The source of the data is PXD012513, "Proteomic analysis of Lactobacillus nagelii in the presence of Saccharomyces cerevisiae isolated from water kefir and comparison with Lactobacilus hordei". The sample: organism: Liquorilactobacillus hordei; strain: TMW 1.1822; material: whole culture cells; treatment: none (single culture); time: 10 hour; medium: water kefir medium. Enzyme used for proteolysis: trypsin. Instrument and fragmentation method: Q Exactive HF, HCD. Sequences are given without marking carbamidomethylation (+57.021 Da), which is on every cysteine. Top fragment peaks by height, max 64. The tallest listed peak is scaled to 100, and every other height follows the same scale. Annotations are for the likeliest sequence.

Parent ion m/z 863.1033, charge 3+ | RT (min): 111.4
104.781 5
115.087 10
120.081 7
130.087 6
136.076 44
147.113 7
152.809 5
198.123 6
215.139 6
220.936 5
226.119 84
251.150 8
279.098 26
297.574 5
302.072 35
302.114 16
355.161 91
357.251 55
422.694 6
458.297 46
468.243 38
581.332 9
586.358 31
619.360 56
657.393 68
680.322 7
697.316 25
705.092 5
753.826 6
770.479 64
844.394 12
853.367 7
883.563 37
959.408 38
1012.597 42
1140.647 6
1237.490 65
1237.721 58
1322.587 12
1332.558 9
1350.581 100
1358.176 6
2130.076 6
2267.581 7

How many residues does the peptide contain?
22 amino acid residues.

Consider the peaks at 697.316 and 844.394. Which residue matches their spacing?
The difference is 147.078, which corresponds to phenylalanine (F), residue mass 147.068.

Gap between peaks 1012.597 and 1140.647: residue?
The match is glutamine (Q): gap 128.050, residue mass 128.059.

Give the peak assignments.
147.113 [y1], 357.251 [y3], 458.297 [y4], 586.358 [y5], 657.393 [y6], 770.479 [y7], 883.563 [y8], 1012.597 [y9], 1140.647 [y10], 1237.721 [y11], 619.360 [y11^2], 251.150 [b2], 697.316 [b6], 844.394 [b7], 422.694 [b7^2], 959.408 [b8], 1237.490 [b10], 1350.581 [b11], 130.087 [y1-17], 1332.558 [b11-18], 1322.587 [a11], 198.123 [int. PQ-28], 215.139 [int. LT], 226.119 [int. PQ], 279.098 [int. DY], 355.161 [int. PQE], 468.243 [int. LPQE], 581.332 [int. PQELI], 120.081 [immonium F], 136.076 [immonium Y]

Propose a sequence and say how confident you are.
HLTTEDFDYDLPQELIAQTPLK
Reliability: 99%

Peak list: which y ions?
y1, y3, y4, y5, y6, y7, y8, y9, y10 and y11.

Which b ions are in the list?
b2, b6, b7, b8, b10 and b11.